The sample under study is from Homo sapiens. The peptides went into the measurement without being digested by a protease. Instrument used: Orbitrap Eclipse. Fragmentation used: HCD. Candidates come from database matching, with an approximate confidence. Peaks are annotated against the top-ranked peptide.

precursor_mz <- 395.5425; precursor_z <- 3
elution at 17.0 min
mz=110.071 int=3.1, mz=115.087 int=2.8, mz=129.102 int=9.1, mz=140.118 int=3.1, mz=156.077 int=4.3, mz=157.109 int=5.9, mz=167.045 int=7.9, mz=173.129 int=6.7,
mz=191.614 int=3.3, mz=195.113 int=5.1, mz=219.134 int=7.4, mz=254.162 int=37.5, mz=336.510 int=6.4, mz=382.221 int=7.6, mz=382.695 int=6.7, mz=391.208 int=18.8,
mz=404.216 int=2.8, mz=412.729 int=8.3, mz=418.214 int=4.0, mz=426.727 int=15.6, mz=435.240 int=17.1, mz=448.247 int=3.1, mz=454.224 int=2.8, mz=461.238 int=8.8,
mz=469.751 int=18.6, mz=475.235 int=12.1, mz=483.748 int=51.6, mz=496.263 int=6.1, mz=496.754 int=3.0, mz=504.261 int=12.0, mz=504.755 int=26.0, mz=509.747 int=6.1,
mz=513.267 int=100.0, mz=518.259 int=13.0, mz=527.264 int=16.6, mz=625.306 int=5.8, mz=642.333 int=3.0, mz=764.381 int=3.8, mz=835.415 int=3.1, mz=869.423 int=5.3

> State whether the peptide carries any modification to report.
None.

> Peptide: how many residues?
Residue count: 10.

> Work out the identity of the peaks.
191.614 [b3 2+], 219.134 [y2], 254.162 [b2], 382.221 [b3], 382.695 [b6-NH3 2+], 391.208 [b6 2+], 404.216 [y4], 418.214 [b7-NH3 2+], 426.727 [b7 2+], 475.235 [b8-NH3 2+], 483.748 [b8 2+], 496.263 [b4], 518.259 [b9-H2O 2+], 527.264 [b9 2+], 625.306 [b5], 764.381 [b6-NH3], 835.415 [b7-NH3]

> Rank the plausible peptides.
#1 RPQNERANSL, probability 99%

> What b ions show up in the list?
b2, b3, b4, b5, b6, b7, b8 and b9.

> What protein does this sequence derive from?
Phosphofurin acidic cluster sorting protein 2 (PACS2, Q86VP3), residues 445 to 454.

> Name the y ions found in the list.
y2 and y4.